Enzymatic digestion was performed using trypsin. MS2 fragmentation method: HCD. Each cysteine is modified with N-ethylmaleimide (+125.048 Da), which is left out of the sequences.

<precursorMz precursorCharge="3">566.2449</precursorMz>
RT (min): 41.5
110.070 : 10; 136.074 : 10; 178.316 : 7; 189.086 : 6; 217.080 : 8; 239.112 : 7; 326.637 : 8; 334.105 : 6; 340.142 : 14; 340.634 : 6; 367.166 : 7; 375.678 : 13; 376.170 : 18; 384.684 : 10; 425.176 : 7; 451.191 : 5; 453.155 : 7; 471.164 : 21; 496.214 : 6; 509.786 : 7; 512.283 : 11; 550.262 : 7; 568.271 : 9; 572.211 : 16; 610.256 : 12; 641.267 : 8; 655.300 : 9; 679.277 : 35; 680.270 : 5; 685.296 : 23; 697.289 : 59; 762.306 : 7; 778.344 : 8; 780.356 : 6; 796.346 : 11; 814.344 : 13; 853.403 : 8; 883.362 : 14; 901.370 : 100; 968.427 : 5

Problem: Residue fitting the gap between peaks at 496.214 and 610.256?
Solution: The peaks are 114.042 apart, matching asparagine (N) with residue mass 114.043.

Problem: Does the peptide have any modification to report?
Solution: The answer is no.

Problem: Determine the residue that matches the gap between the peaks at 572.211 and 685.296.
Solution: For a gap of 113.085, the match is leucine or isoleucine (L/I), with residue mass 113.084.

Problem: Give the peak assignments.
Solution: y2 = 334.105 | y3 = 471.164 | y4 = 572.211 | y5 = 685.296 | y6 = 814.344 | y7 = 901.370 | y7^2 = 451.191 | b4 = 425.176 | b5 = 496.214 | b6 = 610.256 | b7 = 697.289 | y3-H2O = 453.155 | y7-H2O = 883.362 | b7-H2O = 679.277 | b7-H2O^2 = 340.142 | b7-NH3^2 = 340.634 | b8-H2O = 778.344 | internal-SE-CO = 189.086 | internal-SE = 217.080 | internal-TH = 239.112 | imm(H) = 110.070

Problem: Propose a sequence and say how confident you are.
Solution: ASHEANSVSELTHSC (confident, 99%)

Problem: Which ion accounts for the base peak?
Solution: The m/z 901.370 peak is y7, meaning the last 7 residues (SELTHSC), charge 1+.

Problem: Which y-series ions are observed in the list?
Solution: y2, y3, y4, y5, y6 and y7.

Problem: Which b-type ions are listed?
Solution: b4, b5, b6 and b7.